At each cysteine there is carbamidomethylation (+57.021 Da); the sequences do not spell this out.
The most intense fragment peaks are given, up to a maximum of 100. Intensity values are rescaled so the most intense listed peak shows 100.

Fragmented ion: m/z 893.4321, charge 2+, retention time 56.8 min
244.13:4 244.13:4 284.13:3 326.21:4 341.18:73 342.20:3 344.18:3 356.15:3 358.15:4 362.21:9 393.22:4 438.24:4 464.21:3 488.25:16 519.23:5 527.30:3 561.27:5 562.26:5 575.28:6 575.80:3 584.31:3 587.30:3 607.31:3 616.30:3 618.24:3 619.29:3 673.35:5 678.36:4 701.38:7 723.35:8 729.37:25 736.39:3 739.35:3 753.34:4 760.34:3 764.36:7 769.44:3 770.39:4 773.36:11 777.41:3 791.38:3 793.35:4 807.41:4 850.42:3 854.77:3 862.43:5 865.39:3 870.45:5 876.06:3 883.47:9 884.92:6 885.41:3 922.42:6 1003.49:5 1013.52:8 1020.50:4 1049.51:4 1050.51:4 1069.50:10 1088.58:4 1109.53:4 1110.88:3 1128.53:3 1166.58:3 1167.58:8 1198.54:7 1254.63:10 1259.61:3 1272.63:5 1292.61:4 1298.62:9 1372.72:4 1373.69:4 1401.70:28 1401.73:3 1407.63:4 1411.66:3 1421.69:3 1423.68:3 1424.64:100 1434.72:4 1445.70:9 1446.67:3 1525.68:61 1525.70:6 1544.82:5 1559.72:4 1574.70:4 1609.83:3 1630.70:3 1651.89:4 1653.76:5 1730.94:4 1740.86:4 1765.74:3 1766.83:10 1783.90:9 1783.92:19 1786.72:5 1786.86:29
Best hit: FITPEEFDELGDFAR (90%)
PTMs: none | Formula: C82H116N18O27 | Calculated monoisotopic mass: 1784.8257 Da | Mass error: +13.4 ppm | Intensity explained: 27% | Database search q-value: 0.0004 | Measured neutral mass: 1784.850 Da | Residues whose order the peaks leave open: F1-I2, P4-E5, L10-D12, F13-R15
Annotated peaks: 393.22 y(3) +FAR, 678.36 y(6) +LGD, 807.41 y(7) +E, 922.42 y(8) +D, 1069.50 y(9) +F, 1198.54 y(10) +E, 1424.64 y(12) +PE, 1525.68 y(13) +T, 362.21 b(3) +FIT, 618.24 internal-PEEFD

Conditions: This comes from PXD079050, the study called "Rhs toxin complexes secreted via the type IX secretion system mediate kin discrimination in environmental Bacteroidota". Taxonomy: Chryseobacterium nematophagum. The digestion used trypsin. MS used: timsTOF HT.